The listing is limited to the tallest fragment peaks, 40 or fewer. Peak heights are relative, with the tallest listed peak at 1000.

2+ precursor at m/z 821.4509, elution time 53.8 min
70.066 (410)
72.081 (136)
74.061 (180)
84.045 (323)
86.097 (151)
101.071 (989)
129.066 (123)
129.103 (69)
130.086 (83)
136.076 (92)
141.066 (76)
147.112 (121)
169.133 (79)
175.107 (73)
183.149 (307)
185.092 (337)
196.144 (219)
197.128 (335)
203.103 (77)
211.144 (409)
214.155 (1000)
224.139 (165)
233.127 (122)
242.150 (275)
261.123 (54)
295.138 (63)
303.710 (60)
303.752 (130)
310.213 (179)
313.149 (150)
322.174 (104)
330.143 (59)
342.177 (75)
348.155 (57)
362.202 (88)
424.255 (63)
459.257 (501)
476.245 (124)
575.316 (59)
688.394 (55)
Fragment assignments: 70.066 imm P, 72.081 imm V, 84.045 imm Q-17, 86.097 imm L/I, 101.071 a1, 129.103 y1-18, 130.086 y1-17, 136.076 imm Y, 147.112 y1, 183.149 internal-IP-28, 185.092 internal-PS, 211.144 internal-IP, 214.155 a2, 224.139 b2-18, 242.150 b2, 295.138 internal-QPS-18, 310.213 internal-PLV, 313.149 internal-QPS, 322.174 b3-17, 342.177 internal-VNQ, 362.202 y3, 424.255 internal-PLVN, 459.257 y4
What it could be:
  QIPLVNQVYQPSQK | 90%
Chemical formula: C74H120N20O22 | Calculated monoisotopic mass: 1640.8886 Da | Precursor error: -0.8 ppm | Share of listed intensity explained: 76% | Stretches of unproven order: Q1-I2, P3-Q10, S12-Q13

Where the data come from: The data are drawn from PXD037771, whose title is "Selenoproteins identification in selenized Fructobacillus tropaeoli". Sample from Fructobacillus tropaeoli. Experimental condition: strain: CRL 2034; material: cell-free extract; medium: MRSf; time: 24 h growth; extract: size-exclusion chromatography selenium peak fraction, trypsin digest. Proteolytic enzyme: trypsin. Precursors were fragmented using HCD; instrument: Q Exactive HF.